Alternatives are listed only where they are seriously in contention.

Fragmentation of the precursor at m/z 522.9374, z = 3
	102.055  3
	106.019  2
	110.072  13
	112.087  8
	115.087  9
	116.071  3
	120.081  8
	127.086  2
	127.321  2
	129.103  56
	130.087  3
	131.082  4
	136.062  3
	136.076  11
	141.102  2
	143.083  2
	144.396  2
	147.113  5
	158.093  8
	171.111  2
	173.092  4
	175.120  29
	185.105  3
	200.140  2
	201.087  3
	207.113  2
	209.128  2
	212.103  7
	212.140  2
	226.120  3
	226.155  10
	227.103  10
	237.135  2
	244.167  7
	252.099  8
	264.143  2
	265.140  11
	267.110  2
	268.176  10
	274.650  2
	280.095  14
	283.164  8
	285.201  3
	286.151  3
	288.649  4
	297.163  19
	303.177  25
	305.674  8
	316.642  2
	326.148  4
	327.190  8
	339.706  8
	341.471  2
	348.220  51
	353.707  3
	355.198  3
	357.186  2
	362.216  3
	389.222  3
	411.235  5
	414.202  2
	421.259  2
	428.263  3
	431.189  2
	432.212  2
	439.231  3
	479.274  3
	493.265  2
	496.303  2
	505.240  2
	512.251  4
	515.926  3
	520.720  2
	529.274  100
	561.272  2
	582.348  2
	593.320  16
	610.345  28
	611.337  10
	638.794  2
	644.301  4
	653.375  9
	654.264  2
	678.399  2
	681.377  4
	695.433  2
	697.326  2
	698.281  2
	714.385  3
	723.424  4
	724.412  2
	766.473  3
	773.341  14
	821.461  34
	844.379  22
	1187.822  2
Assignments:
175.12  y1 +R
303.18  y2 +Q
529.27  y4 +PE
265.14  y4^2+
644.30  y5 +D
773.34  y6 +E
844.38  y7 +A
285.20  b2 +KR
496.30  b4 +PN
610.35  b5 +N
305.67  b5^2+
723.42  b6 +I
362.22  b6^2+
158.09  y1-NH3
286.15  y2-NH3
414.20  y3-H2O
512.25  y4-NH3
268.18  b2-NH3
479.27  b4-NH3
593.32  b5-NH3
297.16  b5-NH3^2+
353.71  b6-NH3^2+
389.22  b7-NH3^2+
582.35  a5
695.43  a6
173.09  internal-AE-CO
201.09  internal-AE
212.10  internal-PN
227.10  internal-PE
326.15  internal-PNN
439.23  internal-PNNI
102.06  imm E
112.09  imm R-NH3
Possible sequences: {"KRPNNIAEDPEQR": "99%"}
Calculated mass: 1565.7910 Da; Share of listed intensity explained: 49%; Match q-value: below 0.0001; Taxon: Neurospora crassa; Measured neutral mass: 1565.790 Da

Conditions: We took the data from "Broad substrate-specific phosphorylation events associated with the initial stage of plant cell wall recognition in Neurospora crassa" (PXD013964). The biological material was derived from Neurospora crassa. The digesting enzyme was trypsin. Mass spectrometer: Q Exactive.